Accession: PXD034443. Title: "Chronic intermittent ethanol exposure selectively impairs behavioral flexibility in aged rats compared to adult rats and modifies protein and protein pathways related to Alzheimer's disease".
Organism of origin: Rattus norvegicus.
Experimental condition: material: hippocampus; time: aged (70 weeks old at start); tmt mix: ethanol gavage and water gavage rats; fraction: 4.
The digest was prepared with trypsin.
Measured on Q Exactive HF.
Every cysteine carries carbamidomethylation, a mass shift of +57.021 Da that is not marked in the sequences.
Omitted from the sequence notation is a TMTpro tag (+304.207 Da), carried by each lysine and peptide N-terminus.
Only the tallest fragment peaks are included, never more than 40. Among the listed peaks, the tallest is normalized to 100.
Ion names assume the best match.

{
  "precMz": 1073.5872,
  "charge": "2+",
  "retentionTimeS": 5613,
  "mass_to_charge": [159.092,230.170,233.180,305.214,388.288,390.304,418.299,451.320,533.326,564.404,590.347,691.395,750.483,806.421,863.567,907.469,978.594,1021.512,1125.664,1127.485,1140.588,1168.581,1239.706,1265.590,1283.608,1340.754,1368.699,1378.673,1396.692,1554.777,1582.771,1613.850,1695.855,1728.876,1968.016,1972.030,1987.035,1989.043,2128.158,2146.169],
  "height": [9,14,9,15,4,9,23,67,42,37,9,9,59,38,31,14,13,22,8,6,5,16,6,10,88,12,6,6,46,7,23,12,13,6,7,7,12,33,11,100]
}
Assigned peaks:
159.092	immonium W
305.214	whole tag
390.304	a1+
418.299	b1+
451.320	y1+
533.326	b2+
564.404	y2+
590.347	b3+
691.395	b4+
750.483	y3+
806.421	b5+
863.567	y4+
907.469	b6+
978.594	y5+
1021.512	b7+
1125.664	y6+
1140.588	a8+
1168.581	b8+
1239.706	y7+
1265.590	b9-H2O+
1283.608	b9+
1340.754	y8+
1368.699	a10+
1378.673	b10-H2O+
1396.692	b10+
1554.777	a11+
1582.771	b11+
1613.850	y11+
1695.855	b12+
1728.876	y12+
2146.169	parent+
Putative peptide: LDGTDTNFDIWIK (0.99)
Elemental formula: C86[13C]14H154N18[15N]4O29; Calculated mass: 2145.1603 Da; Error: -0.2 ppm; Cleavages seen: 12 of 12; Taxon: Rattus norvegicus; Observed mass: 2145.160 Da; Order taken from the database: none